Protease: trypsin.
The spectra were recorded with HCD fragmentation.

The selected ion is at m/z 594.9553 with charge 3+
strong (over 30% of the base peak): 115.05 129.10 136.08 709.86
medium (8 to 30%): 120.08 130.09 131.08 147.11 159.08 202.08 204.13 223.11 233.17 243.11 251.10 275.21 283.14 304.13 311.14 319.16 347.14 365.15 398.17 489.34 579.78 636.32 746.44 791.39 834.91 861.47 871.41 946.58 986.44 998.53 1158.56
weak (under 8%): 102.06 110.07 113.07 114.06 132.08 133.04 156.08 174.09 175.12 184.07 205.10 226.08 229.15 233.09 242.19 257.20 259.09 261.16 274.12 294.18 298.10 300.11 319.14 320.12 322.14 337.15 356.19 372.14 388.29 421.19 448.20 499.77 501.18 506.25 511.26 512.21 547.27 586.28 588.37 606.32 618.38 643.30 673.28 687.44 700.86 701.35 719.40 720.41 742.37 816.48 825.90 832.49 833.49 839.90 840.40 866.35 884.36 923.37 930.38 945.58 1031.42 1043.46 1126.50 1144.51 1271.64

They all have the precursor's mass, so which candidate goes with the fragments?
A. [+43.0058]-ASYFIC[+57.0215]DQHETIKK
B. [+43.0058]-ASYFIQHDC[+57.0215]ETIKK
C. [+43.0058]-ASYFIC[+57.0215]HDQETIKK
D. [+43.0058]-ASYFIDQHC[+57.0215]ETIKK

C, peptide [+43.0058]-ASYFIC[+57.0215]HDQETIKK.

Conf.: near certain, 99%
Marked peaks:
imm(E)	102.06
imm(H)	110.07
b(1)	115.05
imm(F)	120.08
y(1)-H2O	129.10
y(1)-NH3	130.09
imm(C(cam))	133.04
imm(Y)	136.08
y(1)	147.11
a(2)	174.09
b(2)-H2O	184.07
b(2)	202.08
internal SY-CO	223.11
internal SY-H2O	233.09
internal FI-CO	233.17
internal IK	242.19
internal SY	251.10
y(2)-H2O	257.20
internal FI	261.16
internal IC[+57.0215]	274.12
y(2)	275.21
internal YF-CO	283.14
internal C[+57.0215]H	298.10
internal YF	311.14
a(3)	337.15
b(3)-H2O	347.14
b(3)	365.15
y(3)	388.29
internal SYF	398.17
internal FIC[+57.0215]	421.19
y(4)	489.34
y(8)²⁺	499.77
internal SYFI	511.26
b(4)	512.21
y(9)²⁺	579.78
y(5)	618.38
y(10)²⁺	636.32
y(11)-H2O²⁺	700.86
y(11)-NH3²⁺	701.35
y(11)²⁺	709.86
y(6)	746.44
y(12)²⁺	791.39
y(13)-H2O²⁺	825.90
y(13)²⁺	834.91
y(7)	861.47
y(8)	998.53
y(9)	1158.56
y(10)	1271.64